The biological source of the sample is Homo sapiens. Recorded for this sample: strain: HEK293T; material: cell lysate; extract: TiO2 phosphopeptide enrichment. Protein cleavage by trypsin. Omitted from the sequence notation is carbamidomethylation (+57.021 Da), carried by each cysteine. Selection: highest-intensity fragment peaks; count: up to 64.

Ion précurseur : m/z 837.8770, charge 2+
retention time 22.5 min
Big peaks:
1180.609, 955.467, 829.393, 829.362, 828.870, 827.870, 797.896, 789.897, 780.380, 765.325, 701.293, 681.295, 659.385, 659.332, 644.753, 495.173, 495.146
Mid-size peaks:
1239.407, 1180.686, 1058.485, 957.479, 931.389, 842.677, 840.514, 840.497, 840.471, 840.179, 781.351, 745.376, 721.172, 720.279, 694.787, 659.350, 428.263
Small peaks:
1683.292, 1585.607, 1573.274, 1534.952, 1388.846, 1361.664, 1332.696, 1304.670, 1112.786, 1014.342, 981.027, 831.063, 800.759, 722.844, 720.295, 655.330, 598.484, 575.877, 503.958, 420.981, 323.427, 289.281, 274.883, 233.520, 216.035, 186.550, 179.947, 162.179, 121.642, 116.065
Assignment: Y[+79.9663]NHPKPNLLY[+79.9663]QK (confidence 0.90)
PTMs: phosphorylation on Y1 and phosphorylation on Y10
Chemical formula: C71H109N19O24P2
Precursor mass error: +1.6 ppm
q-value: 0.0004
From protein: G patch domain-containing protein 4 (GPATCH4, Q5T3I0)
Residues: 97-108
Annotation:
| m/z | ion |
|---|---|
| 495.15 | b3 |
| 659.33 | y10²⁺ |
| 720.28 | b5 |
| 828.87 | precursor-H2O²⁺ |
| 829.36 | precursor-NH3²⁺ |
| 931.39 | b7 |
| 955.47 | y7 |
| 1180.61 | y9 |